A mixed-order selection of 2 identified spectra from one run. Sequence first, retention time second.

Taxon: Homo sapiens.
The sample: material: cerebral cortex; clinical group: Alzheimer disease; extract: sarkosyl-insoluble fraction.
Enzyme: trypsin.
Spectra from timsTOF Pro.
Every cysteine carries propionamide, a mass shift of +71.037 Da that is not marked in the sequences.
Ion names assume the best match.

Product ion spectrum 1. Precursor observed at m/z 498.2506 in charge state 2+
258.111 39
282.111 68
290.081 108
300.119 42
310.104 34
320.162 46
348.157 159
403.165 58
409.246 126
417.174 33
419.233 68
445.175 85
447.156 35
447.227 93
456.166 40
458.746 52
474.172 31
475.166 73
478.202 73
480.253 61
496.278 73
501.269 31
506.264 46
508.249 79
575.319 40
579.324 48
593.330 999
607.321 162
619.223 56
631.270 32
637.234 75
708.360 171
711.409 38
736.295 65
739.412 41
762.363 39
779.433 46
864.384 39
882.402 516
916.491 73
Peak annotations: 593.330 -> y5, 882.402 -> y7, 708.360 -> y6, 348.157 -> internal PSY, 409.246 -> y3, 290.081 -> internal CD, 447.227 -> internal PSYV, 496.278 -> y4, 282.111 -> internal DPS-H2O, 403.165 -> b3, 300.119 -> internal DPS, 575.319 -> y5-H2O
Shortlist:
* ICDPSYVK, 0.99
Eluted at 23.3 min

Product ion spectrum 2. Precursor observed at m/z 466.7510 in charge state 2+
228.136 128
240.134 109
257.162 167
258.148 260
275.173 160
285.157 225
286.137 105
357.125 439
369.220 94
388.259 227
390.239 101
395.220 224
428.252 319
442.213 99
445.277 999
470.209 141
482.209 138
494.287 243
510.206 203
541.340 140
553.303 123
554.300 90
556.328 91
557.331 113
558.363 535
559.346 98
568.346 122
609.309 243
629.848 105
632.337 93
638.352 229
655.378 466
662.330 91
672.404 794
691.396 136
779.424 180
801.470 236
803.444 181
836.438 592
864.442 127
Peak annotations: 445.277 -> y4, 672.404 -> y6, 558.363 -> y5, 655.378 -> y6-NH3, 357.125 -> b3-H2O, 428.252 -> y4-NH3, 258.148 -> y2-NH3, 388.259 -> y3, 285.157 -> internal NLG, 803.444 -> y7, 257.162 -> y2-H2O, 275.173 -> y2, 470.209 -> b4-H2O, 541.340 -> y5-NH3, 228.136 -> internal NL
Shortlist:
* EMNLGLQK, 0.99
Eluted at 32.2 min